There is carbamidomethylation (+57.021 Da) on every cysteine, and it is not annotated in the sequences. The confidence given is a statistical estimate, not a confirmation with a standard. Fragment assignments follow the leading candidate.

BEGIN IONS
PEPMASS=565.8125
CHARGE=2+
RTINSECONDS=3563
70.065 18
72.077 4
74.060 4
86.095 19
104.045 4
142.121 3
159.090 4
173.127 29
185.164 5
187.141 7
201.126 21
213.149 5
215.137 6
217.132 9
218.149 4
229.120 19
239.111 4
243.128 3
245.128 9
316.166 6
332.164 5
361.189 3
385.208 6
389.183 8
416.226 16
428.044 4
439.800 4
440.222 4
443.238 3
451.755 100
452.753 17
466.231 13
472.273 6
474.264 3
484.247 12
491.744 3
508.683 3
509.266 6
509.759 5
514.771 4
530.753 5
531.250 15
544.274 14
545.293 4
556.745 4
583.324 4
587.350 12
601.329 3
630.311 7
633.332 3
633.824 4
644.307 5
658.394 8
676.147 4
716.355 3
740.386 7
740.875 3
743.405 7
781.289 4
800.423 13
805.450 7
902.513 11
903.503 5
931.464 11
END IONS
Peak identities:
218.149 → y2
587.350 → y7
658.394 → y8
805.450 → y9
902.513 → y10
451.755 → y10²⁺
509.266 → y11²⁺
229.120 → b2
544.274 → b5
443.238 → y10-NH3²⁺
201.126 → a2
217.132 → int(PF-CO)
245.128 → int(PF)
316.166 → int(PFA)
70.065 → immonium P
86.095 → immonium L/I
Sequences that fit:
- LDPFAGGAAIAK, probability 99%
PTMs: none; Chemical formula: C52H83N13O15; Calculated mass: 1129.6132 Da; Error: -2.4 ppm; Explained intensity: 46%; Species: Haloferax mediterranei; Neutral mass: 1129.610 Da

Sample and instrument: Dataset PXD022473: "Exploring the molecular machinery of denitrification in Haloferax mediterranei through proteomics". The analysed material came from Haloferax mediterranei ATCC 33500. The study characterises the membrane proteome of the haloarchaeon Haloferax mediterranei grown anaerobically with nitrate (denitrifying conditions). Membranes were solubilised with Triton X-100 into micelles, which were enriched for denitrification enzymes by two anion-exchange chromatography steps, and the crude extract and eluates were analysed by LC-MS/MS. Recorded for this sample: strain: R-4 (ATCC 33500); material: membrane fraction (detergent micelles); genotype: wild type; treatment: anaerobic with 50 mM nitrate (denitrifying); time: 6 days anaerobic incubation; medium: 20% salt water with 0.5% yeast extract; extract: Triton X-100 solubilised membrane proteins; method: reversed-phase peptide LC, positive ESI QTOF, Auto MS/MS. Proteolytic enzyme: trypsin. The experiment used CID for fragmentation.